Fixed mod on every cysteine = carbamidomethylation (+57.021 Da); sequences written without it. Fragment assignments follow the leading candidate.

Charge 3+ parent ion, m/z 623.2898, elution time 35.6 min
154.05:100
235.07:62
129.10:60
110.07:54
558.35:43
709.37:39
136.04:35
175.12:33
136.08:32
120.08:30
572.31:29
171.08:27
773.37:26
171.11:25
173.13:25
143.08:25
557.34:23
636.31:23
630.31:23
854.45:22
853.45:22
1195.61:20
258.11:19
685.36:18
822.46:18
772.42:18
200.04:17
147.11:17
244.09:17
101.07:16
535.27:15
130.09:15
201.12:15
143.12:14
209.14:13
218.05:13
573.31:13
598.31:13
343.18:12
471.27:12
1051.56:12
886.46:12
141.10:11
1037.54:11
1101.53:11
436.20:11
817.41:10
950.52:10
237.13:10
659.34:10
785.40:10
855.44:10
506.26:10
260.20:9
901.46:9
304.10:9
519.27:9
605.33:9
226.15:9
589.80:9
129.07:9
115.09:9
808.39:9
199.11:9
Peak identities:
235.07: b2
110.07: imm H
709.37: y6-CH4SO
175.12: y1
572.31: y5-CH4SO
171.08: b2-CH4SO
773.37: y6
636.31: y5
630.31: y11 2+
1195.61: y11-CH4SO
258.11: b3-CH4SO
822.46: y7-CH4SO
101.07: imm Q
535.27: y4
598.31: y11-CH4SO 2+
471.27: y4-CH4SO
886.46: y7
1037.54: y9-CH4SO
1101.53: y9
436.20: y3
817.41: y15 2+
950.52: y8-CH4SO
785.40: y15-CH4SO 2+
304.10: b3-H2O
808.39: y15-H2O 2+
Sequences that fit:
#1 SM[+15.9949]SSSLSASQLHTVNM[+15.9949]R	probable, 90%
Mods: oxidation on M2 and oxidation on M16; Calculated mass: 1866.8564 Da; Precursor mass error: -4.7 ppm; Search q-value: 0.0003

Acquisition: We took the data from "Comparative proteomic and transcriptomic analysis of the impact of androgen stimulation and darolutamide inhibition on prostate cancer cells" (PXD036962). The specimen is from Homo sapiens. Sample details: strain: VCaP; material: prostate cancer cell line. The digest was prepared with trypsin. Spectra were acquired by HCD fragmentation; the instrument was Q Exactive Plus.